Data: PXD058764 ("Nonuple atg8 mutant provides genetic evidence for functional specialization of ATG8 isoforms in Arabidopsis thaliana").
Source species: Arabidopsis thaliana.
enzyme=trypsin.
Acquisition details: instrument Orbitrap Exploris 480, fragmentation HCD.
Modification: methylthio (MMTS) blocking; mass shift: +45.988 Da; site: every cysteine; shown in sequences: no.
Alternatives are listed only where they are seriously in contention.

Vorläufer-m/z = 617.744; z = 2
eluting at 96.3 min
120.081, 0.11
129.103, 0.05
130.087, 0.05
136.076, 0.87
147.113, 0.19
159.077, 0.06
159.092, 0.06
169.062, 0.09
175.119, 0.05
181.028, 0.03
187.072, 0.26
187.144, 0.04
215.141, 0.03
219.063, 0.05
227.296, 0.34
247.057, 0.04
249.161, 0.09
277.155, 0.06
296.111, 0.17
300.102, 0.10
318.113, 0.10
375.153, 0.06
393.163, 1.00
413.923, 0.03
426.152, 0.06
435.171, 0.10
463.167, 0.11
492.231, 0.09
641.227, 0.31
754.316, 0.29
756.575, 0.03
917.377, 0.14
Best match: EGMYICVPCK - confident, 99%
PTMs: only the fixed ones | Theoretical neutral mass: 1233.4725 Da | Intensity explained: 84% | Residues the ladder does not order: E1-G2
Ions assigned:
- y1-H2O, 129.103
- y1-NH3, 130.087
- imm Y, 136.076
- y1, 147.113
- a2, 159.077
- b2-H2O, 169.062
- b2, 187.072
- internal PC-CO, 219.063
- internal PC, 247.057
- internal YI-CO, 249.161
- internal YI, 277.155
- y2, 296.111
- b3-H2O, 300.102
- b3, 318.113
- y3-H2O, 375.153
- y3, 393.163
- internal YIC, 426.152
- b4-H2O, 463.167
- y4, 492.231
- y5, 641.227
- y6, 754.316
- y7, 917.377